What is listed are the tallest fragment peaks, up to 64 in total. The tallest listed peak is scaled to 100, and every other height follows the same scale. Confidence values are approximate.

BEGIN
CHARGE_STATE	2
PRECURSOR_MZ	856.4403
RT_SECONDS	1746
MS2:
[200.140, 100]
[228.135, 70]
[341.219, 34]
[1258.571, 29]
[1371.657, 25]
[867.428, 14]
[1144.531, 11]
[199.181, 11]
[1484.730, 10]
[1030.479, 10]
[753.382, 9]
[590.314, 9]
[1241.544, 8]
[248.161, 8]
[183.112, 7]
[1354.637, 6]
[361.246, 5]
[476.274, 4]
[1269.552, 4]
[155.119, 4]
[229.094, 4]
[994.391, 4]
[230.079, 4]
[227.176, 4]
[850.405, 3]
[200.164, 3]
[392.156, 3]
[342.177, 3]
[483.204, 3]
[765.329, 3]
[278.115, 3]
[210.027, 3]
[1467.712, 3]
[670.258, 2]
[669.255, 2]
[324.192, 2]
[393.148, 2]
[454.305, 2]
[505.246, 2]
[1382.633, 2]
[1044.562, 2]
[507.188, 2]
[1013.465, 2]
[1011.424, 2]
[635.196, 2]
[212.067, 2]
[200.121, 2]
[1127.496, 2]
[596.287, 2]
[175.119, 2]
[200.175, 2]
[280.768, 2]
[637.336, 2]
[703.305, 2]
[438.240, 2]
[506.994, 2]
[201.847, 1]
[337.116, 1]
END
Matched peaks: [(248.16, "y2"), (361.25, "y3"), (476.27, "y4"), (590.31, "y5"), (753.38, "y6"), (867.43, "y7"), (1030.48, "y8"), (1144.53, "y9"), (1258.57, "y10"), (1371.66, "y11"), (1484.73, "y12"), (228.14, "b2"), (341.22, "b3"), (454.31, "b4"), (850.41, "y7-NH3"), (1013.47, "y8-NH3"), (1127.50, "y9-NH3"), (1241.54, "y10-NH3"), (1354.64, "y11-NH3"), (1467.71, "y12-NH3"), (324.19, "b3-NH3"), (200.14, "a2"), (199.18, "int(II-CO)"), (227.18, "int(II)"), (229.09, "int(NN)"), (230.08, "int(ND)"), (278.12, "int(NY)"), (342.18, "int(INN)"), (392.16, "int(NNY)"), (507.19, "int(NYND)")]
Candidates:
* NIIINNYNYNDITK, firm
Chemical formula: C76H118N20O25
Calculated monoisotopic mass: 1710.8577 Da
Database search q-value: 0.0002
Precursor neutral mass: 1710.866 Da
Residues whose order the peaks leave open: N1-I2, T13-K14

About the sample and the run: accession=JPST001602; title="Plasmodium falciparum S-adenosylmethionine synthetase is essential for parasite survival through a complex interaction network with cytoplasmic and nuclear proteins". Experimental condition: organism: Plasmodium falciparum; strain: NF54; extract: streptavidin pull-down of biotinylated proteins; method: nanoLC-MS/MS Orbitrap Exploris 480 DDA positive mode. Protein digestion was performed with trypsin. Fragmentation technique: HCD.